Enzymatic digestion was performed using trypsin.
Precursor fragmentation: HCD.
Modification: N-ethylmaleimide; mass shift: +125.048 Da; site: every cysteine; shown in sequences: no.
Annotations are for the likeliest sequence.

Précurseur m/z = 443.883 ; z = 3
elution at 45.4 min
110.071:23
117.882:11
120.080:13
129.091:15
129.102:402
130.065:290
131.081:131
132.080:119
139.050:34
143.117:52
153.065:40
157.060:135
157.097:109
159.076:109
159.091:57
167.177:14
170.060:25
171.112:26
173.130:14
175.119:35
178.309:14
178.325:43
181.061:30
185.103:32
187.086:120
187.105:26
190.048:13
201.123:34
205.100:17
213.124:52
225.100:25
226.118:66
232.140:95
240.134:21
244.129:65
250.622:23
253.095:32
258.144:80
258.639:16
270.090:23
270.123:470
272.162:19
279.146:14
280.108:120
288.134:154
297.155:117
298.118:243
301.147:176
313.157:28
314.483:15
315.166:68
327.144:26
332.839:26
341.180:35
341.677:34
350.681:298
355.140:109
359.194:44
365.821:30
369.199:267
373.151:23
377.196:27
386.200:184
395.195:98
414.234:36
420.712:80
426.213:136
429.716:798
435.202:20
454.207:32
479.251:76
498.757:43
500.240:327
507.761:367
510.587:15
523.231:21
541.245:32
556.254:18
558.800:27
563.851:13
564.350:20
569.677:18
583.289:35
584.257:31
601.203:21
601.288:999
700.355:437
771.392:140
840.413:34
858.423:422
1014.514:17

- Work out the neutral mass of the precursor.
  1328.627 Da, the result of (m/z minus 1.00728) times 3.

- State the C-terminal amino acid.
  It is arginine (R).

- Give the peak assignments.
  110.07 -> imm H, 129.10 -> internal-GV-CO, 131.08 -> internal-SA-CO, 143.12 -> internal-AV-CO, 157.10 -> internal-GV, 159.08 -> internal-SA, 159.09 -> imm W, 171.11 -> internal-AV, 173.13 -> internal-VT-CO, 175.12 -> y1, 185.10 -> y3++, 201.12 -> internal-VT, 226.12 -> internal-GVS-H2O, 232.14 -> y2, 240.13 -> internal-VSA-H2O, 244.13 -> internal-GVS, 250.62 -> y4++, 258.14 -> internal-VSA, 272.16 -> internal-AVT, 288.13 -> a2, 298.12 -> b2-H2O, 301.15 -> y5++, 315.17 -> internal-GVSA, 341.68 -> y6-H2O++, 350.68 -> y6++, 355.14 -> b3-H2O, 359.19 -> internal-SAVT, 369.20 -> y3, 373.15 -> b3, 377.20 -> y7-H2O++, 386.20 -> y7++, 420.71 -> y8-H2O++, 429.72 -> y8++, 454.21 -> b4-H2O, 479.25 -> y9++, 498.76 -> y10-H2O++, 500.24 -> y4, 507.76 -> y10++, 541.25 -> b5-H2O, 584.26 -> y5-NH3, 601.29 -> y5, 700.36 -> y6, 771.39 -> y7, 840.41 -> y8-H2O, 858.42 -> y8, 1014.51 -> y10

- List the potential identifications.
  {"EWGVSAVTMHGR": 0.99}

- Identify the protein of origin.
  tRNA-dihydrouridine(47) synthase [NAD(P)(+)] (Rt10032_c14g5331, A0A511KP72, Rhodotorula toruloides), residues 610 to 621; it is shared, with other genes numbering 2.

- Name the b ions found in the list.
  b3.

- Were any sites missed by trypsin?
  No.

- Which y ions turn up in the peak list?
  y1, y2, y3, y4, y5, y6, y7, y8, y9 and y10.